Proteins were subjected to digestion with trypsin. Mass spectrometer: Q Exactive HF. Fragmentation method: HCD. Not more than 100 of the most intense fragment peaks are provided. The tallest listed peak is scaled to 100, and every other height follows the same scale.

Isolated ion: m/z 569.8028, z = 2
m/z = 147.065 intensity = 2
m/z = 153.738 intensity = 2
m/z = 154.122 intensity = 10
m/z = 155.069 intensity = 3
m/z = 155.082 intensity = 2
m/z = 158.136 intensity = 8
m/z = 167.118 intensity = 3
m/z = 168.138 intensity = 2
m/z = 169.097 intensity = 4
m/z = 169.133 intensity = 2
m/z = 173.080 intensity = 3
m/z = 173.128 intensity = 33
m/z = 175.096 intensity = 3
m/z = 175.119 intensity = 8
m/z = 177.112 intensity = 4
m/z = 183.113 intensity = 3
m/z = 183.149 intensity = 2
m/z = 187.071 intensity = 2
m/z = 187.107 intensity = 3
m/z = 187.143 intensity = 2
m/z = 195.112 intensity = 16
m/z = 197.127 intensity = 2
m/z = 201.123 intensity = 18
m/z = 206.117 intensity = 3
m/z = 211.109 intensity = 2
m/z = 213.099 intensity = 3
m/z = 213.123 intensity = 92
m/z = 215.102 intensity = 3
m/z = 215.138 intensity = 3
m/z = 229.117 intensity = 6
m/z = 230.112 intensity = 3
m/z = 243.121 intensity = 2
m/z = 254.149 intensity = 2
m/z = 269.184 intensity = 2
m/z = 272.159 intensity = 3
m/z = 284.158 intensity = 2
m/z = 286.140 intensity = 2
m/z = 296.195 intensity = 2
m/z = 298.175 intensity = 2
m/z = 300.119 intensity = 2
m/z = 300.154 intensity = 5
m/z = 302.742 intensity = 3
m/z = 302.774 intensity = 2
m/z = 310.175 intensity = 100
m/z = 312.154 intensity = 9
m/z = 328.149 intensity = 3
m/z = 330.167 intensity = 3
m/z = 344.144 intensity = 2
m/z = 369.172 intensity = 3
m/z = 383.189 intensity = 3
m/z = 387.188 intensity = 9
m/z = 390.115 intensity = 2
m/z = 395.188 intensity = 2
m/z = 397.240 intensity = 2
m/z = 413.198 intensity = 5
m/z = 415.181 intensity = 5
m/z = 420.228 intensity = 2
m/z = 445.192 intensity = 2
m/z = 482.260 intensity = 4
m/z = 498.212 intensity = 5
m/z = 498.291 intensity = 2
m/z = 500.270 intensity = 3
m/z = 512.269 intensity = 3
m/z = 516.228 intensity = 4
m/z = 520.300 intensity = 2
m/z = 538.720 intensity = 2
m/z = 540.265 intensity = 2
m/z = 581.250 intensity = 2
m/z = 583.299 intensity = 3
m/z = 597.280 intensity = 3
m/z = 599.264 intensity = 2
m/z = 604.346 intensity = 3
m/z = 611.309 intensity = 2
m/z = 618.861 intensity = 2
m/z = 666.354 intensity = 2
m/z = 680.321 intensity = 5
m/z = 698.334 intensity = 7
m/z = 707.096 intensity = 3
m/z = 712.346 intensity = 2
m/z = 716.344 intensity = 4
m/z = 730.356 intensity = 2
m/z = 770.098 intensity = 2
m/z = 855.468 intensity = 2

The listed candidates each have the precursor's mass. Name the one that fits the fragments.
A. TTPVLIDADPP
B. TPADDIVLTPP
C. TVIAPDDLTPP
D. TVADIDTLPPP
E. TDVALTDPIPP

D, that is, TVADIDTLPPP. How many b and y ions does each candidate match? 3 for A, 2 for B, 3 for C, 7 for D and 4 for E.

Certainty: firm, 99%
Peak annotations: 173.128 -> a2, 183.113 -> b2-H2O, 187.071 -> internal-AD, 187.143 -> internal-TL-CO, 195.112 -> y2-H2O, 197.127 -> internal-TL-H2O, 201.123 -> b2, 213.123 -> y2, 215.138 -> internal-TL, 229.117 -> internal-DI, 254.149 -> b3-H2O, 272.159 -> b3, 286.140 -> internal-VAD, 300.154 -> internal-ADI, 310.175 -> y3, 312.154 -> internal-IDT-H2O, 330.167 -> internal-IDT, 344.144 -> internal-DID, 369.172 -> b4-H2O, 387.188 -> b4, 415.181 -> internal-ADID, 445.192 -> internal-DIDT, 482.260 -> b5-H2O, 500.270 -> b5, 597.280 -> b6-H2O, 698.334 -> b7-H2O, 716.344 -> b7